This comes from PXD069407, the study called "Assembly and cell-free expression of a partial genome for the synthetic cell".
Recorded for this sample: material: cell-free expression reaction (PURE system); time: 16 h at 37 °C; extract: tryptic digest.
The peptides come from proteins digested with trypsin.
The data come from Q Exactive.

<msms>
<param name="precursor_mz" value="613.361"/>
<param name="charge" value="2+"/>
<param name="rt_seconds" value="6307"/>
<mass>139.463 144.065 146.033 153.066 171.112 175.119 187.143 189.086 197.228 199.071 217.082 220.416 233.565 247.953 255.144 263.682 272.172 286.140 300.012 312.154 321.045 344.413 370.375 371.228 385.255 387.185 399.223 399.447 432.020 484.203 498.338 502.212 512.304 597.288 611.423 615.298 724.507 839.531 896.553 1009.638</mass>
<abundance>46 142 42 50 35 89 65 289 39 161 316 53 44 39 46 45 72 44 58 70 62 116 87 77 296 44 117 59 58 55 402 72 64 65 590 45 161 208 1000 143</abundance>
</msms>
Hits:
- DTIGDIIILPR | 99%
PTMs: none; Formula: C55H96N14O17; Monoisotopic mass: 1224.7078 Da; Intensity explained: 79%; Neutral mass: 1224.707 Da; Stretches of unproven order: D1-T2
What each peak is: 175.12: y1, 272.17: y2, 385.26: y3, 498.34: y4, 611.42: y5, 724.51: y6, 839.53: y7, 896.55: y8, 1009.64: y9, 217.08: b2, 387.19: b4, 502.21: b5, 615.30: b6, 255.14: y2-NH3, 199.07: b2-H2O, 312.15: b3-H2O, 484.20: b5-H2O, 597.29: b6-H2O, 189.09: a2, 171.11: internal IG, 286.14: internal IGD, 399.22: internal IGDI